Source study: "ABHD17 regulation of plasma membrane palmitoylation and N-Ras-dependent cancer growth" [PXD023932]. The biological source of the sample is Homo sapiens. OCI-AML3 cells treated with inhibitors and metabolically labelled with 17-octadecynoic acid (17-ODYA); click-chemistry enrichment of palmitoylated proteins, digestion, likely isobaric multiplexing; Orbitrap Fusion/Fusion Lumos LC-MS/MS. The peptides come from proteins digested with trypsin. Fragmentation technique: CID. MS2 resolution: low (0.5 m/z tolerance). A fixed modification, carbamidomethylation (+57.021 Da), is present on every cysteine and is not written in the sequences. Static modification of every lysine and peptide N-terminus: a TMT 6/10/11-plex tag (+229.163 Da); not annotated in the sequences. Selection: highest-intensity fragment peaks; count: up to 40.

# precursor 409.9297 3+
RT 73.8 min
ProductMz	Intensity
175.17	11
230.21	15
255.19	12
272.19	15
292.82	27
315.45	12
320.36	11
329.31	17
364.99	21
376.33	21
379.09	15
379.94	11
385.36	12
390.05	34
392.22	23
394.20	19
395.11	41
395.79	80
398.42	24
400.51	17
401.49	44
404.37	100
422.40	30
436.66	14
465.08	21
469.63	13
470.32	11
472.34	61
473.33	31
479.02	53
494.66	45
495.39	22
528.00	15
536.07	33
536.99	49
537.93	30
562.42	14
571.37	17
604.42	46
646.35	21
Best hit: RVATVSLPR 98%
PTMs: only the fixed ones | Formula: C51[13C]4H99N16[15N]O14 | Calculated mass: 1226.7662 Da | Matched intensity: 20% | Backbone bonds with an ion: 5 of 8 | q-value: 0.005 | Species: Sus scrofa | Observed mass: 1226.767 Da | Peptide ends: one end was not made by the enzyme | Stretches of unproven order: R1-T4
Fragment annotation:
175.17 → y1
272.19 → y2
385.36 → y3
472.34 → y4
571.37 → y5
329.31 → b4 2+
379.09 → b5 2+
479.02 → b7 2+
255.19 → y2-NH3
320.36 → b4-H2O 2+